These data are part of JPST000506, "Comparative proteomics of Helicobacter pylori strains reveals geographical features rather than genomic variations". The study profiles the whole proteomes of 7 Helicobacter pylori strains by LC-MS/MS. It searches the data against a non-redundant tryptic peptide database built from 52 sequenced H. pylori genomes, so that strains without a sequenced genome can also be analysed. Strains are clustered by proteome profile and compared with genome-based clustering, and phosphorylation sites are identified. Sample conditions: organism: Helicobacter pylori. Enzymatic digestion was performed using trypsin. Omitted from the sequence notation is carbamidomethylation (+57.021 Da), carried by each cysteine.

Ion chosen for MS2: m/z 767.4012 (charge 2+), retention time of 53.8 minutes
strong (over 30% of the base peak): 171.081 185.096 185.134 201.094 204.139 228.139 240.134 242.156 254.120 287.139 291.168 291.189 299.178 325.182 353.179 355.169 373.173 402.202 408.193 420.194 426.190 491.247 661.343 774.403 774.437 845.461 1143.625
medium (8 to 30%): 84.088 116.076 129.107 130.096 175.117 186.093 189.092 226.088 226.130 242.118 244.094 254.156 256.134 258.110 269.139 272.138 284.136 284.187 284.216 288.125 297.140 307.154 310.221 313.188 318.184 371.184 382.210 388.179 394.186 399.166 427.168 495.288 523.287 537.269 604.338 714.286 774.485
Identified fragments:
* 171.081 = b(2)-H2O
* 189.092 = b(2)
* 204.139 = y(2)
* 287.139 = int(TAN)
* 288.125 = int(AES)
* 291.168 = y(3)
* 373.173 = b(4)-H2O
* 388.179 = int(TTAN)
* 402.202 = y(4)-H2O
* 420.194 = y(4)
* 491.247 = y(5)
* 604.338 = y(6)
* 661.343 = y(7)
* 774.437 = y(8)
* 845.461 = y(9)
* 1143.625 = y(12)
Suggested sequence: STTTANLAIGLAESGK
How sure: 99%
PTMs: none; Precursor neutral mass: 1532.788 Da; Order not fixed by the main ion series: S1-T2, A5-L7, G15-K16